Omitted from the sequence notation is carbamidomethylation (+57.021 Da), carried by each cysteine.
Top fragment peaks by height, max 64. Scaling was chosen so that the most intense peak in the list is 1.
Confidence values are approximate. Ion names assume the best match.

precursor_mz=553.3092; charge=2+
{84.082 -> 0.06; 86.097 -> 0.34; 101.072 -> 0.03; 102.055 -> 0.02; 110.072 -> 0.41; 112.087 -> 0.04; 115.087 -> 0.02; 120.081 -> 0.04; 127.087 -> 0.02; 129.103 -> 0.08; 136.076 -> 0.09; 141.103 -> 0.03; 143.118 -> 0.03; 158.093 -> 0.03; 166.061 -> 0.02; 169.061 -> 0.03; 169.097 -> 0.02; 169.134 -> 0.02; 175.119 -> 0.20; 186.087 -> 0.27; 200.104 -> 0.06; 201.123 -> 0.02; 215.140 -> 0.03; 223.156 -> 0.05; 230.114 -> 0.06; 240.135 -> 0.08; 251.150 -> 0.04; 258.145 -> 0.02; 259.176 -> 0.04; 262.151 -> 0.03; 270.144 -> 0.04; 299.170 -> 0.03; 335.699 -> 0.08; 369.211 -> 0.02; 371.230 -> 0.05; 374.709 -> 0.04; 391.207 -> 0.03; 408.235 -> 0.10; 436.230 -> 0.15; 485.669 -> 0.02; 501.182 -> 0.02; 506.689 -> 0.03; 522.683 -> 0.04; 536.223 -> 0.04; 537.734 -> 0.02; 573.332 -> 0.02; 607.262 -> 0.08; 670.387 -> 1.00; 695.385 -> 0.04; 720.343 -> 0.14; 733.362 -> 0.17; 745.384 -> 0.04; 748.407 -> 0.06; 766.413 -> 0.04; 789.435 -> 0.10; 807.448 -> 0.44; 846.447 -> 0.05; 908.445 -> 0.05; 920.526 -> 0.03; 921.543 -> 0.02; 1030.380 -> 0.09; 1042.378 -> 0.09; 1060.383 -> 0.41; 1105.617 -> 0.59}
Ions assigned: 175.119 -> y1 +R; 573.332 -> y5; 670.387 -> y6 +P; 335.699 -> y6²⁺; 807.448 -> y7 +H; 920.526 -> y8 +I; 186.087 -> b2 +GQ; 299.170 -> b3 +I; 436.230 -> b4 +H; 789.435 -> y7-H2O; 169.061 -> b2-NH3; 158.093 -> a2; 408.235 -> a4; 1105.617 -> parent; 223.156 -> IH-CO internal; 251.150 -> IH internal; 86.097 -> immonium L/I; 101.072 -> immonium Q; 102.055 -> immonium E; 110.072 -> immonium H; 112.087 -> immonium R-NH3
Rank 1: GQIHPVVAER (0.99)
Molecular formula: C48H80N16O14 | Theoretical neutral mass: 1104.6040 Da | Share of listed intensity explained: 62% | Cleavages seen: 5 of 9 | From protein: 5-aminovalerate aminotransferase DavT (davT, Q9I6M4) | Location: 21-30 | Measured neutral mass: 1104.604 Da | Specificity: one end was not made by the enzyme | Residues whose order the peaks leave open: G1-Q2, V6-E9

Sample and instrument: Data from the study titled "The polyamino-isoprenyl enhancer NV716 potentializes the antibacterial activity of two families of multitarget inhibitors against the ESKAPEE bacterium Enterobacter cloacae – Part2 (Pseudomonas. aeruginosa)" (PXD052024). The origin of the sample is Pseudomonas aeruginosa BWHPSA046. Sample conditions: strain: PAO1; material: total cell lysate; extract: streptavidin enrichment of desthiobiotin-clicked proteins. Proteins were subjected to digestion with trypsin. Note that the instrument was Q Exactive Plus. Multiply charged fragments may be listed at their singly charged m/z, since the data were charge-deconvoluted.